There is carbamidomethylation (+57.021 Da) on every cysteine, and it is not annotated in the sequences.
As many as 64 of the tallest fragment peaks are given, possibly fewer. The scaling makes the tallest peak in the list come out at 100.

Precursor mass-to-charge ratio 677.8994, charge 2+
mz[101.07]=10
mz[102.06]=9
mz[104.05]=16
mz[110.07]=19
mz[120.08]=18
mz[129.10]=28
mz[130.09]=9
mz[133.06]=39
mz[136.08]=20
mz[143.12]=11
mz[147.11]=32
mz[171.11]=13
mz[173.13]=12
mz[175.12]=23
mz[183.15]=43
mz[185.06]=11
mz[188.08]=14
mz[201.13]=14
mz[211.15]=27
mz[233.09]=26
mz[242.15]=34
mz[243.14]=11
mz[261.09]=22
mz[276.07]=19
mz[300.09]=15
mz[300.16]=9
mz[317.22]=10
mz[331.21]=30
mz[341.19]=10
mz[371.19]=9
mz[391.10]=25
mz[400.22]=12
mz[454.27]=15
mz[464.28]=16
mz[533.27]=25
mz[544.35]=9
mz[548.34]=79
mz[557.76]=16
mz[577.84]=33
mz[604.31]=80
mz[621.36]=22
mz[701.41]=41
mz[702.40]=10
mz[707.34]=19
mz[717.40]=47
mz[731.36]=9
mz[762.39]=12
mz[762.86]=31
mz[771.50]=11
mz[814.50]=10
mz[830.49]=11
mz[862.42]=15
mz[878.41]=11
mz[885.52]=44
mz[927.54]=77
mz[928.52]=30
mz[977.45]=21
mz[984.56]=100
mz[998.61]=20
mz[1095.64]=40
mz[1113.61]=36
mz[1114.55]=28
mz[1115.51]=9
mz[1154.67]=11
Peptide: ISPDKIPWSALK
How sure: 65%
Fragment ions:
129.10 → y1-H2O
130.09 → y1-NH3
147.11 → y1
173.13 → a2
201.13 → b2
577.84 → y10++
621.36 → y11++
701.41 → y6
814.50 → y7
1154.67 → y10

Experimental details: This one is from Homo sapiens. Experimental condition: strain: HK-2; material: cells. The peptides come from proteins digested with trypsin. MS/MS on Q Exactive, fragmentation by HCD.